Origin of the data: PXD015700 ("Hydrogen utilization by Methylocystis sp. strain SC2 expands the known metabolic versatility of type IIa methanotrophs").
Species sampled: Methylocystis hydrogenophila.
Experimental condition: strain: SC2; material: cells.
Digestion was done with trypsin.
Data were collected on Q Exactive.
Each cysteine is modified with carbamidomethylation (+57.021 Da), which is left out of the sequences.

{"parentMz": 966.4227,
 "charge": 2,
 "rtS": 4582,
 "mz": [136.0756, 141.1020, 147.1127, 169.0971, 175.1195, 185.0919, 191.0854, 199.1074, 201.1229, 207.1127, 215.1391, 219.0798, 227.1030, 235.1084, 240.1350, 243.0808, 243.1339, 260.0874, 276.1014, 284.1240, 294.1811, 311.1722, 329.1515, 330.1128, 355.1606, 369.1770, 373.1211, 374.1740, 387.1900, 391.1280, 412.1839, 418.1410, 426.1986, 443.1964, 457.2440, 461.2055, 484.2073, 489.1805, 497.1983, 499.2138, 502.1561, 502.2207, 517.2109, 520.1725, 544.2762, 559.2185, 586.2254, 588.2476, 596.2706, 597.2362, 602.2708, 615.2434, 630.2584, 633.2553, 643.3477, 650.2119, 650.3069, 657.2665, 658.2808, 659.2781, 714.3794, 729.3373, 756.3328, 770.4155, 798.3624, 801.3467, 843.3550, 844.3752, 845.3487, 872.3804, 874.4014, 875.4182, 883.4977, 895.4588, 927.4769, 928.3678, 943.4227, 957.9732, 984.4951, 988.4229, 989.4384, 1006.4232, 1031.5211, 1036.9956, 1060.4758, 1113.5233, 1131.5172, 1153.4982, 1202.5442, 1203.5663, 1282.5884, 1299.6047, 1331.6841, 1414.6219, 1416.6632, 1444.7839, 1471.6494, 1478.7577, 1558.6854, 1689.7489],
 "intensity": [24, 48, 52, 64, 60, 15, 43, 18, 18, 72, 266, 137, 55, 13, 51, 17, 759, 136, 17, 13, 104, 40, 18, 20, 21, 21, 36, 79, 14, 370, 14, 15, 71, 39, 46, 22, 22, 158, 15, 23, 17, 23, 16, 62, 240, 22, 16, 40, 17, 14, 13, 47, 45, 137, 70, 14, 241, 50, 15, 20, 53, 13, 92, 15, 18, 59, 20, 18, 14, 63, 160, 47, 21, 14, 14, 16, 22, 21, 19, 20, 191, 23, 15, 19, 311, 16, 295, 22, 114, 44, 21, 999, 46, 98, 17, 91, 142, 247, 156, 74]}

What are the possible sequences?
LEMSGDPAAADCAVSYFK
Confidence: good, 90%

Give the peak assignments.
136.08 -> imm. Y, 141.10 -> internal PA-CO, 147.11 -> y1, 169.10 -> internal PA, 191.09 -> internal MS-CO, 215.14 -> a2, 219.08 -> internal MS, 240.14 -> internal PAA, 243.13 -> b2, 260.09 -> internal SGD, 276.10 -> internal MSG, 284.12 -> internal DPA, 294.18 -> y2, 311.17 -> internal PAAA, 355.16 -> internal DPAA, 374.17 -> b3, 391.13 -> internal MSGD, 418.14 -> internal AADC, 426.20 -> internal PAAAD, 443.20 -> b4-H2O, 457.24 -> y3, 461.21 -> b4, 544.28 -> y4, 586.23 -> internal PAAADC, 615.24 -> b6-H2O, 633.26 -> b6, 643.35 -> y5, 650.31 -> y12++, 714.38 -> y6, 801.35 -> b8, 872.38 -> b9, 943.42 -> b10, 989.44 -> y8, 1060.48 -> y9, 1131.52 -> y10, 1202.54 -> y11, 1282.59 -> y12-NH3, 1299.60 -> y12, 1414.62 -> y13, 1471.65 -> y14, 1558.69 -> y15

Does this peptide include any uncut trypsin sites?
Zero.